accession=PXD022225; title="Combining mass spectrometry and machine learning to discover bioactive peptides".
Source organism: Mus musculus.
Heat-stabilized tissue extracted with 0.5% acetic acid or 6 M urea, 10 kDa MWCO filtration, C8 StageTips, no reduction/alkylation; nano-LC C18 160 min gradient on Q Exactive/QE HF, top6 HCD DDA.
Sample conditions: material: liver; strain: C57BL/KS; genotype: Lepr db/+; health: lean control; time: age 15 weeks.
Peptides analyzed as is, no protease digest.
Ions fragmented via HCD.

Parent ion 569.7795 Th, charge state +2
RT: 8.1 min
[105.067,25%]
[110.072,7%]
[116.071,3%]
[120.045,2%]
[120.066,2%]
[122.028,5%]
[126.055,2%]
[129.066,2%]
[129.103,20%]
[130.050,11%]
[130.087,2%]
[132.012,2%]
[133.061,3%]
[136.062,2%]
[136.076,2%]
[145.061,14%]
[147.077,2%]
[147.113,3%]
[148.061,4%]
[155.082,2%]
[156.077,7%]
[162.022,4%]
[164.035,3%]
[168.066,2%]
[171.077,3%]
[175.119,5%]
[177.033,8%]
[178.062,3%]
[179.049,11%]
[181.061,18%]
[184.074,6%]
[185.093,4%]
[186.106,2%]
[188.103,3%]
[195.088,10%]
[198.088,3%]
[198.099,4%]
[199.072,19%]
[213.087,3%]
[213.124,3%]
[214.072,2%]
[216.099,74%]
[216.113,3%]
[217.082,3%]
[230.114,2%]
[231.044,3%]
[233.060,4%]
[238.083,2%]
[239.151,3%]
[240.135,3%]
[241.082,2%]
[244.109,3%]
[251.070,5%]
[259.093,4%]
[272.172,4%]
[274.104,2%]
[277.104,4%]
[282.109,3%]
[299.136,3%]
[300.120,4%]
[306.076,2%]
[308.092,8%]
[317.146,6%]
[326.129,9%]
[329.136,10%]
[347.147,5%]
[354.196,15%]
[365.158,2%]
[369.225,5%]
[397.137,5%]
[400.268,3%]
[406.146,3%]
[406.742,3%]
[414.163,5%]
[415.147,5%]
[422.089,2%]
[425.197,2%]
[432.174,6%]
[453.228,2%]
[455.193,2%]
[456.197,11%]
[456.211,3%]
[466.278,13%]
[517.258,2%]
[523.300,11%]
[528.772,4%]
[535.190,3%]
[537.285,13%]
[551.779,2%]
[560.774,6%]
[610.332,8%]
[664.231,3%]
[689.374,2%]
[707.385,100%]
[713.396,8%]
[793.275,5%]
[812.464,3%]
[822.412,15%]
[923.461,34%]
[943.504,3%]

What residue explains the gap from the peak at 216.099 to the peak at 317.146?
The step is 101.047; threonine (T) has residue mass 101.048 and matches it.

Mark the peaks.
175.119 is y_1 +R; 272.172 is y_2 +P; 369.225 is y_3 +P; 466.278 is y_4 +P; 523.300 is y_5 +G; 610.332 is y_6 +S; 707.385 is y_7 +P; 354.196 is y_7^2+; 822.412 is y_8 +D; 923.461 is y_9 +T; 216.099 is b_2 +SQ; 317.146 is b_3 +T; 432.174 is b_4 +D; 689.374 is y_7-H2O; 453.228 is y_9-H2O^2+; 517.258 is y_10-H2O^2+; 198.088 is b_2-H2O; 199.072 is b_2-NH3; 299.136 is b_3-H2O; 300.120 is b_3-NH3; 414.163 is b_4-H2O; 415.147 is b_4-NH3; 188.103 is a_2; 560.774 is precursor-H2O^2+; 145.061 is int SG; 155.082 is int GP; 185.093 is int PS; 213.087 is int DP; 217.082 is int TD; 230.114 is int QT

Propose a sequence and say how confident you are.
#1 SQTDPSGPPPR	firm, 99%